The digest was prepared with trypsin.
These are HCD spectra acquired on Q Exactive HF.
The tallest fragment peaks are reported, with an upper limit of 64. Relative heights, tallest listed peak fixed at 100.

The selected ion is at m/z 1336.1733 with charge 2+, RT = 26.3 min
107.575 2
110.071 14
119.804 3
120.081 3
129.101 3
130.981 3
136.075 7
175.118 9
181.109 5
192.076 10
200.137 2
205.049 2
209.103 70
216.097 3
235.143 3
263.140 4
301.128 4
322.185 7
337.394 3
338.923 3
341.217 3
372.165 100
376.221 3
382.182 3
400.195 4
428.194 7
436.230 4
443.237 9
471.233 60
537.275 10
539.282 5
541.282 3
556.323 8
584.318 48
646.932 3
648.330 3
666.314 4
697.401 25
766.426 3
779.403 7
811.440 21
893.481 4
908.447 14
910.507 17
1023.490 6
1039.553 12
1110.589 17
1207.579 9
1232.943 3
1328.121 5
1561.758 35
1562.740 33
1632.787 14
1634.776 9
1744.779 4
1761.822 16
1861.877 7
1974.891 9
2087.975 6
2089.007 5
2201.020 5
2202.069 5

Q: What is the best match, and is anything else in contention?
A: AHYVLLNVEAPQEAIDELETNFR, probability 99%

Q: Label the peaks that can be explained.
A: 175.118 -> y1+ | 322.185 -> y2+ | 436.230 -> y3+ | 537.275 -> y4+ | 666.314 -> y5+ | 779.403 -> y6+ | 908.447 -> y7+ | 1207.579 -> y10+ | 1561.758 -> y13+ | 1632.787 -> y14+ | 1761.822 -> y15+ | 209.103 -> b2+ | 372.165 -> b3+ | 471.233 -> b4+ | 584.318 -> b5+ | 697.401 -> b6+ | 811.440 -> b7+ | 910.507 -> b8+ | 1039.553 -> b9+ | 1110.589 -> b10+ | 1744.779 -> y15-NH3+ | 893.481 -> b8-NH3+ | 181.109 -> a2+ | 443.237 -> a4+ | 556.323 -> a5+ | 216.097 -> internal TN | 235.143 -> internal YV-CO | 263.140 -> internal YV | 301.128 -> internal HY | 341.217 -> internal LLN | 376.221 -> internal YVL | 400.195 -> internal HYV | 539.282 -> internal PQEAI | 110.071 -> H immonium | 120.081 -> F immonium | 136.075 -> Y immonium

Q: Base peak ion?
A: m/z 372.165 is labelled b3+, which refers to the first 3 residues (AHY), charge 1+.